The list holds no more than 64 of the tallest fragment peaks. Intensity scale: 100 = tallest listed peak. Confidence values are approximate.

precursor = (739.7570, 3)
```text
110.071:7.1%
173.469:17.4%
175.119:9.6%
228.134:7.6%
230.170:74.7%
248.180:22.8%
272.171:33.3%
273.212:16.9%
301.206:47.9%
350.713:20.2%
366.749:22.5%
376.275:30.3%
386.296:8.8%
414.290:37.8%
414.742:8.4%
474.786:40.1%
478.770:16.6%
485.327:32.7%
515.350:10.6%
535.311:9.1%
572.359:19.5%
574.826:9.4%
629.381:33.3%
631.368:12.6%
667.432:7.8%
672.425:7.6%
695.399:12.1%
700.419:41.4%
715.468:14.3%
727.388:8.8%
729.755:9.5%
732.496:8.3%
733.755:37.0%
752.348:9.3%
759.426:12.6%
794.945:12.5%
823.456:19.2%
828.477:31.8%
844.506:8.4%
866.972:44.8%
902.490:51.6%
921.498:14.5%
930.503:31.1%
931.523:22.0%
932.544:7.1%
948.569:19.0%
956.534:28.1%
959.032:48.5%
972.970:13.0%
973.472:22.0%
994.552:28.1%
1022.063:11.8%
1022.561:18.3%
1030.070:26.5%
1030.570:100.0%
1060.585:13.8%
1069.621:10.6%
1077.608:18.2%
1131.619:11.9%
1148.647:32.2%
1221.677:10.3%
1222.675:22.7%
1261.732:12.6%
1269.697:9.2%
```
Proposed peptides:
- [TMT6plex]-ALASGAQQLAESESIRK[TMT6plex], 99%
Molecular formula: C89[13C]8H167N25[15N]2O31; Precursor mass error: -1.7 ppm; Intensity explained: 65%; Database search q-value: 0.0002; Protein: Mitochondrial import inner membrane translocase subunit TIM44 (CTHT_0056450, G0SC98); Protein positions: 165-181; Species: Chaetomium thermophilum
Peak annotations: 230.17: tag ion, 902.49: y15++, 959.03: y16++, 301.21: b1, 866.97: y14++, 700.42: b6, 474.79: y6++, 414.29: b2, 733.76: parent-H2O+++, 629.38: b5, 485.33: b3, 1148.65: y8, 828.48: b7, 376.28: y1, 956.53: b8, 366.75: y4++, 572.36: b4, 823.46: y13++, 948.57: y6, 1077.61: y7, 273.21: a1, 921.50: b16++, 715.47: y4-NH3, 1060.59: y7-NH3, 1261.73: y9, 631.37: y9++, 759.43: y11++, 794.95: y12++, 695.40: y10++, 1131.62: y8-NH3, 1069.62: b9, 515.35: y2-NH3, 574.83: y8++, 1269.70: b11, 386.30: a2, 844.51: y5-NH3, 732.50: y4, 672.43: a6

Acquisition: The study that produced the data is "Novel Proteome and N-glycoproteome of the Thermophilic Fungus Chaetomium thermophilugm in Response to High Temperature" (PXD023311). The sample is from Thermochaetoides thermophila. The sample: strain: CGMCC 3.17990; material: mycelium; medium: CCM medium; time: 3 days growth; temperature: 30, 50 and 55 °C mixed in one TMT set; fraction: 9. Digested with trypsin. Recorded with HCD fragmentation (instrument: Q Exactive Plus).